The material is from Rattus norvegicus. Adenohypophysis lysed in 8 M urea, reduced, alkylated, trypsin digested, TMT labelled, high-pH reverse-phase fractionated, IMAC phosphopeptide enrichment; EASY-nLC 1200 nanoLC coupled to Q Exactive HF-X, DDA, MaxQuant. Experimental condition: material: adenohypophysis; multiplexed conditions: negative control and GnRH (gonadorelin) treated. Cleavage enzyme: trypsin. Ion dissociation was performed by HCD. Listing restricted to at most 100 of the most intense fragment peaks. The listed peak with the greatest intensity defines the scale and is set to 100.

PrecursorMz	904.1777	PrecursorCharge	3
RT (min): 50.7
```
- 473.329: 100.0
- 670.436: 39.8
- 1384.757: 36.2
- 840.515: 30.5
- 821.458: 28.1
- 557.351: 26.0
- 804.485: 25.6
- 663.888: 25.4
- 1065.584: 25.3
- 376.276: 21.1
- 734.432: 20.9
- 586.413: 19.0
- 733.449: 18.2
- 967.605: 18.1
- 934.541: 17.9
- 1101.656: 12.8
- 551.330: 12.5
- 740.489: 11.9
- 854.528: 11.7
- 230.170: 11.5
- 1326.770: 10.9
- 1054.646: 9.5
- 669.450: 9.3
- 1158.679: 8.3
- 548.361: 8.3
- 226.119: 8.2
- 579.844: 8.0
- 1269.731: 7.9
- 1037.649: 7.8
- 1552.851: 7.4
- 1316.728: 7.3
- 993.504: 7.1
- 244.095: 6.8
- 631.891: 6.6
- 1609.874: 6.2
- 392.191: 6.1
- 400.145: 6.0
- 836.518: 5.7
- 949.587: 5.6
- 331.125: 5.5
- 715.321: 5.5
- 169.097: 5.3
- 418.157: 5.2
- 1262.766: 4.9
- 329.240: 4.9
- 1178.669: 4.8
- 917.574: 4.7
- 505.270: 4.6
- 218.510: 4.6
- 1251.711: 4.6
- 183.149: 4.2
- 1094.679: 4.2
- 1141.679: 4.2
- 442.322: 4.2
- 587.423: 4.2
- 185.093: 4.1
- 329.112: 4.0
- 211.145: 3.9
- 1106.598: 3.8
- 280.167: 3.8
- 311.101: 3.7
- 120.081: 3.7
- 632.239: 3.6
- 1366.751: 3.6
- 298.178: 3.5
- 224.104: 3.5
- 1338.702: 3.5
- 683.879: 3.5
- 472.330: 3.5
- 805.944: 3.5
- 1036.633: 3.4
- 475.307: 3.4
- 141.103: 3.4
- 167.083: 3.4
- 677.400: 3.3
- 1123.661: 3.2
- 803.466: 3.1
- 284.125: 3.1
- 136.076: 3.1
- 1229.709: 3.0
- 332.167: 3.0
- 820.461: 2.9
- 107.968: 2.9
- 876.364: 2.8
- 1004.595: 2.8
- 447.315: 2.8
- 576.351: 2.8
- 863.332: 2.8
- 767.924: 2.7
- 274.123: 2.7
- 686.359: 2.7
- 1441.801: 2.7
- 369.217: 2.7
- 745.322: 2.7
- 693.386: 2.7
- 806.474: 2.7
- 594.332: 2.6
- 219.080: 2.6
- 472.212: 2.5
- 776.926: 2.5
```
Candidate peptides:
1. (tmt)-VLDLPSLSSQDPAGPSLAM(ox)LPK(tmt) - very high
Mods: a TMT 6/10/11-plex tag on the N-terminus, oxidation on M19 and a TMT 6/10/11-plex tag on K22; Monoisotopic mass: 2709.5028 Da; Mass error: +3.1 ppm; Backbone bonds with an ion: 20 of 21; Protein's organism: Rattus norvegicus
Annotated peaks:
141.103 → int PA-CO
167.083 → int PS-H2O
169.097 → int PA
183.149 → int LP-CO
185.093 → int PS
211.145 → int LP
219.080 → int AM(ox)
226.119 → int PAG
230.170 → tag ion
244.095 → int QD
280.167 → int LPS-H2O
284.125 → int DPA
298.178 → int LPS
329.240 → b1+
331.125 → int SQD
332.167 → int LAM(ox)
369.217 → int PSLA
376.276 → y1+
418.157 → int SSQD
442.322 → b2+
473.329 → y2+
551.330 → y8++
557.351 → b3+
579.844 → y9++
586.413 → y3+
631.891 → y11-CH4SO++
663.888 → y11++
669.450 → y4-CH4SO+
670.436 → b4+
733.449 → y4+
740.489 → y5-CH4SO+
776.926 → y13-NH3++
804.485 → y5+
836.518 → b6-H2O+
854.528 → b6+
917.574 → y6+
949.587 → b7-H2O+
967.605 → b7+
1004.595 → y7+
1036.633 → b8-H2O+
1054.646 → b8+
1094.679 → y9-CH4SO+
1101.656 → y8+
1123.661 → b9-H2O+
1141.679 → b9+
1158.679 → y9+
1229.709 → y10+
1251.711 → b10-H2O+
1262.766 → y11-CH4SO+
1269.731 → b10+
1326.770 → y11+
1366.751 → b11-H2O+
1384.757 → b11+
1441.801 → y12+
1552.851 → b13+
1609.874 → b14+